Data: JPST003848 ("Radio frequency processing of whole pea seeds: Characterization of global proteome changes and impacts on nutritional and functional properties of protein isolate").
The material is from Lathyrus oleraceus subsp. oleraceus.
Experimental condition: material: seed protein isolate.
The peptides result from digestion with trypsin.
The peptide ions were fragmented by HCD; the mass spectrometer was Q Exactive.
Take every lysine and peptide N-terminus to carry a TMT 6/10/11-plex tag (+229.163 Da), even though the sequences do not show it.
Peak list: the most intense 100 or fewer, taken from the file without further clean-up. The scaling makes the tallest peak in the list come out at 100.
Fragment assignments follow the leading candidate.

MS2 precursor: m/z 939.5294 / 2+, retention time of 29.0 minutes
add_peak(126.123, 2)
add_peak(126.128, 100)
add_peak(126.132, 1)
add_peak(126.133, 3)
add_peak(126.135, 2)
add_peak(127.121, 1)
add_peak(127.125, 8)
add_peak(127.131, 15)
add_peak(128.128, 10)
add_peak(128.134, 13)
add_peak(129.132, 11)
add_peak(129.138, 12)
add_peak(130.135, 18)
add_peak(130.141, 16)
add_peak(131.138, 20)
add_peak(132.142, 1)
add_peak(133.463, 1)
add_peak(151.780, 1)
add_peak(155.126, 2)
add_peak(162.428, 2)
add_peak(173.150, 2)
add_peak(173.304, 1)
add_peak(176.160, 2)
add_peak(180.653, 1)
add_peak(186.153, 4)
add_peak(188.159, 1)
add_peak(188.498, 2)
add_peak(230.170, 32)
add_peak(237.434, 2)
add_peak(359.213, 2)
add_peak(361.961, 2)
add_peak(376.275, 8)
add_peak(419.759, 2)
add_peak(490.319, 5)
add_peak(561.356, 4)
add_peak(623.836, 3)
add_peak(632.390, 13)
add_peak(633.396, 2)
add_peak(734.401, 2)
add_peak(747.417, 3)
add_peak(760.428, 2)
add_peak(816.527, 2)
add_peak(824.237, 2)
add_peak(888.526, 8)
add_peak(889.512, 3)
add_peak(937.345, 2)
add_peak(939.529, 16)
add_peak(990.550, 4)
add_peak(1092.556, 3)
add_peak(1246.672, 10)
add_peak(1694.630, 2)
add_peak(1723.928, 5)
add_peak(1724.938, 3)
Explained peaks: 126.12 tag reporter, 126.13 tag reporter, 126.13 tag reporter, 126.13 tag reporter, 126.14 tag reporter, 127.12 tag reporter, 127.13 tag reporter, 127.13 tag reporter, 128.13 tag reporter, 128.13 tag reporter, 129.13 tag reporter, 129.14 tag reporter, 130.14 tag reporter, 130.14 tag reporter, 131.14 tag reporter, 132.14 tag reporter 13C, 230.17 whole tag, 359.21 b(1), 376.28 y(1), 490.32 y(2), 561.36 y(3), 623.84 b(8)++, 632.39 y(4), 633.40 y(4) 13C, 747.42 y(5), 760.43 y(11)++, 888.53 b(4), 939.53 precursor++, 990.55 y(8), 1246.67 b(8)
Ranking:
#1 EGKDTAADAANK (very strong)
Modifications: only the fixed ones | Molecular formula: C71[13C]12H139N18[15N]3O27 | Mass error: -1.1 ppm | Source protein: Late embryogenesis abundant protein ECP63-like domain-containing protein (KIW84_062107, A0A9D5A5D8) | Residues: 232-243 | Taxon: Pisum sativum | Precursor neutral mass: 1877.044 Da